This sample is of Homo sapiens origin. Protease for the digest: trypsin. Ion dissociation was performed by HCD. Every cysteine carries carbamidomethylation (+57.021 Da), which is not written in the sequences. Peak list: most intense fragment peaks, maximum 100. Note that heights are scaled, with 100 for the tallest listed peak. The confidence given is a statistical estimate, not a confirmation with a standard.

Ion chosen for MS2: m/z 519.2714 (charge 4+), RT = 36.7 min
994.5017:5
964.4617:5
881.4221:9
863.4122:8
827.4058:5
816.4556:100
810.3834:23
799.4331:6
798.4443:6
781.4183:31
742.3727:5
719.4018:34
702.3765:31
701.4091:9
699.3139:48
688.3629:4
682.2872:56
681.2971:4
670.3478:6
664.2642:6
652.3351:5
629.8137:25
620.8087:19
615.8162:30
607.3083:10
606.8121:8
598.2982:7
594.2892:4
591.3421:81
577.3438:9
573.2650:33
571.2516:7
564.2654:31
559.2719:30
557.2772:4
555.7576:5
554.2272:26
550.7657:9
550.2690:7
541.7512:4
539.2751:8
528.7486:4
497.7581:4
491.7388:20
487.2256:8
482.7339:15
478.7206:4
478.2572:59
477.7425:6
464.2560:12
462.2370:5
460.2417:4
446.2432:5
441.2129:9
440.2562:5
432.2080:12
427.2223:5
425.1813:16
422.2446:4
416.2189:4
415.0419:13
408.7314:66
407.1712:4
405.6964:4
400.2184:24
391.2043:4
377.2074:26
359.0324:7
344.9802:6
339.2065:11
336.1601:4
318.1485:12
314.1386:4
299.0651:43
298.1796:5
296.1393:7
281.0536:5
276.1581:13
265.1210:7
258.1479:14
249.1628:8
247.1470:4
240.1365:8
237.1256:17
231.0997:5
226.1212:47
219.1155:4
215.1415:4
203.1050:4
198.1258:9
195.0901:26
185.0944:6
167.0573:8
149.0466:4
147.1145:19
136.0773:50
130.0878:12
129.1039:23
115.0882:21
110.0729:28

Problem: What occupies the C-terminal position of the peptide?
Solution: K (lysine).

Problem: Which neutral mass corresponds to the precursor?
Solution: 2073.056 Da, the result of (m/z minus 1.00728) times 4.

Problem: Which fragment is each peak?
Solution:
147.1145  y1
276.1581  y2
377.2074  y3
478.2572  y4
591.3421  y5
719.4018  y6
816.4556  y7
408.7314  y7++
195.0901  b2
296.1393  b3
425.1813  b4
554.2272  b5
682.2872  b6
810.3834  b7
405.6964  b7++
881.4221  b8
441.2129  b8++
491.7388  b9++
629.8137  b11++
742.3727  b13++
129.1039  y1-H2O
130.0878  y1-NH3
258.1479  y2-H2O
460.2417  y4-H2O
702.3765  y6-NH3
798.4443  y7-H2O
799.4331  y7-NH3
400.2184  y7-NH3++
407.1712  b4-H2O
863.4122  b8-H2O
432.2080  b8-H2O++
964.4617  b9-H2O
482.7339  b9-H2O++
564.2654  b10-H2O++
620.8087  b11-H2O++
185.0944  internal TT-H2O
198.1258  internal PQ-CO
203.1050  internal TT
215.1415  internal LT
226.1212  internal PQ
231.0997  internal TE
237.1256  internal TY-CO
265.1210  internal TY
318.1485  internal ATY-H2O
336.1601  internal ATY
339.2065  internal LPQ
440.2562  internal PQLT
464.2560  internal KATY
670.3478  internal PQLTTE
110.0729  immonium H
136.0773  immonium Y

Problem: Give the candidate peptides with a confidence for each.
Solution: HGTEEQKATYLPQLTTEK [confident, 99%]

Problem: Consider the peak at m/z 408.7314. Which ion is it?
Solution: m/z 408.7314 = y7++; the last 7 residues (PQLTTEK), charge 2+.

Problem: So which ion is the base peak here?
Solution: That peak, m/z 816.4556, is y7: the last 7 residues (PQLTTEK), charge 1+.

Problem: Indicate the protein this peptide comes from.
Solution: Short/branched chain specific acyl-CoA dehydrogenase, mitochondrial (ACADSB, P45954), residues 153 to 170.